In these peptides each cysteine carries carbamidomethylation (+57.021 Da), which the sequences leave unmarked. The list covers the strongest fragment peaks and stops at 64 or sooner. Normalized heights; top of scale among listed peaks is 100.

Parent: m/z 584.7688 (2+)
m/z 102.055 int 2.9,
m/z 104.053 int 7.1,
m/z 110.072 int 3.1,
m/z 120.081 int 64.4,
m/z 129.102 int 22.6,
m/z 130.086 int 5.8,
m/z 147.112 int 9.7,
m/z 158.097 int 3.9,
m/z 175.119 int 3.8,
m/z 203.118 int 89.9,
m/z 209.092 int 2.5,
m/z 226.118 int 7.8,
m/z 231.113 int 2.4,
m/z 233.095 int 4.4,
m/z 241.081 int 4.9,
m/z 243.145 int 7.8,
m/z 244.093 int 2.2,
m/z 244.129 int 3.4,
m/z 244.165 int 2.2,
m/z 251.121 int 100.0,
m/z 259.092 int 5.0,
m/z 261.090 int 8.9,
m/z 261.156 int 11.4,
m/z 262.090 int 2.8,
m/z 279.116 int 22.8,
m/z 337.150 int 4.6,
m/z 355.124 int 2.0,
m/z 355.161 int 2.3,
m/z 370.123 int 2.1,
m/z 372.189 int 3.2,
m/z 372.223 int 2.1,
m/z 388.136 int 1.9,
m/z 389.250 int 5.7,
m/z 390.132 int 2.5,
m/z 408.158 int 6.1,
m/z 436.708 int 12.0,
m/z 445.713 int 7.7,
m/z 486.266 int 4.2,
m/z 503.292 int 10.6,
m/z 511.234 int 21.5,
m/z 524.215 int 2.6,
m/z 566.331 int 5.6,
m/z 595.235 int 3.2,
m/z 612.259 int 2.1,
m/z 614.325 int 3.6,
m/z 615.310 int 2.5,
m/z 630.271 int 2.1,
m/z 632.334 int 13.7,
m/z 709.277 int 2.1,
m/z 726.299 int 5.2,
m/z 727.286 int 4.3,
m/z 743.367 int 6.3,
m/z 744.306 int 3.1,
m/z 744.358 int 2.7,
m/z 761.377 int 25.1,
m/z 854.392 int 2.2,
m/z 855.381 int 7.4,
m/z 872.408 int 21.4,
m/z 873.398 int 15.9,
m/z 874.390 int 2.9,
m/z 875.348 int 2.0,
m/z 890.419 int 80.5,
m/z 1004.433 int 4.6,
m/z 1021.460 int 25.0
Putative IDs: {"FMEEENKNK": 0.99}
Molecular formula: C49H77N13O18S
Calculated mass: 1167.5230 Da
Precursor error: +0.0 ppm
Bonds covered: 8 of 8
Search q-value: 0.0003
Taxon: Homo sapiens
Observed mass: 1167.523 Da
Order not fixed by the main ion series: none
Ions assigned: 147.112 y1, 261.156 y2, 389.250 y3, 503.292 y4, 632.334 y5, 761.377 y6, 890.419 y7, 445.713 y7^2, 1021.460 y8, 511.234 y8^2, 279.116 b2, 408.158 b3, 129.102 y1-18, 130.086 y1-17, 243.145 y2-18, 244.129 y2-17, 372.223 y3-17, 486.266 y4-17, 614.325 y5-18, 615.310 y5-17, 743.367 y6-18, 372.189 y6-18^2, 872.408 y7-18, 873.398 y7-17, 436.708 y7-18^2, 251.121 a2, 233.095 internal-ME-28, 241.081 internal-EE-18, 244.093 internal-EN, 259.092 internal-EE, 261.090 internal-ME, 370.123 internal-EEE-18, 388.136 internal-EEE, 390.132 internal-MEE, 102.055 imm E, 104.053 imm M, 120.081 imm F

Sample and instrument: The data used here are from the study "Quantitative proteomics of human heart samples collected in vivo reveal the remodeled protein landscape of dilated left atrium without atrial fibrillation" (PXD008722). The sample derives from Homo sapiens. Recorded for this sample: material: right atrium biopsy; clinical group: mitral valve regurgitation; fraction: 8. Digestion was done with trypsin. The mass spectrometer used was Q Exactive, with HCD as the fragmentation method.